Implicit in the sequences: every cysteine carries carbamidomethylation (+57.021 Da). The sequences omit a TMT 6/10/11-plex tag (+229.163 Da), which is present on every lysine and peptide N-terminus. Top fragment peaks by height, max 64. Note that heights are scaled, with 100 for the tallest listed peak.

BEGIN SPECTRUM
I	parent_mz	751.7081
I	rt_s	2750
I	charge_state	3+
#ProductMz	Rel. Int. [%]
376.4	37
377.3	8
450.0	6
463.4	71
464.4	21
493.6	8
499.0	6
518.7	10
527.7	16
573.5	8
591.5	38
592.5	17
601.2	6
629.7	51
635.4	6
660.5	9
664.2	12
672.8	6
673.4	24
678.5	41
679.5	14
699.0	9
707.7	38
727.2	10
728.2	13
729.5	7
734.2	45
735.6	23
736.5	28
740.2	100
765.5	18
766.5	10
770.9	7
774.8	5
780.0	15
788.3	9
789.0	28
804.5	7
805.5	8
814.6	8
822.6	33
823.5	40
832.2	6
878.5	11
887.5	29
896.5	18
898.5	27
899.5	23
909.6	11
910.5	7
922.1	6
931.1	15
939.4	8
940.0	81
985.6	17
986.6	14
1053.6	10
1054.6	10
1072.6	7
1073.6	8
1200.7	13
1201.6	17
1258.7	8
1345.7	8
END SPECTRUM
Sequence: LSSSMYSSQGSSGSSQSK
Est. probability: 99%
Error: +1.3 ppm | Matched intensity: 48% | Bond coverage: 13 of 17 | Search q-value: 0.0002 | From protein: Mediator of RNA polymerase II transcription subunit 1 (MED1, Q15648) | Protein positions: 1127-1144 | Observed mass: 2252.102 Da
Ion assignments:
376.4: y1
463.4: y2
765.5: y5
822.6: y6
909.6: y7
499.0: y8^2
1053.6: y9
527.7: y9^2
735.6: b5
898.5: b6
450.0: b6^2
985.6: b7
1072.6: b8
1200.7: b9
601.2: b9^2
629.7: b10^2
672.8: b11^2
788.3: b14^2
832.2: b15^2
939.4: b17^2
573.5: y3-18
660.5: y4-18
804.5: y6-18
805.5: y6-17
1054.6: b8-18
707.7: b12-18^2
591.5: y3 or y10^2
678.5: y4 or y12^2
377.3: y1 isotope
464.4: y2 isotope
766.5: y5 isotope
910.5: y7 isotope

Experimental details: The specimen is from Homo sapiens. The sample: run type: fraction series; strain: Jurkat; material: cells; health: T-cell acute lymphoblastic leukemia cell line; time: 4 hours; tmt channels: vehicle (DMSO) x3, ALV1 1 µM, ALV2 1 µM; fraction: 23. Protease used: trypsin. Instrument = Orbitrap Fusion Lumos; fragmentation = CID. Fragment m/z values are accurate only to about 0.5.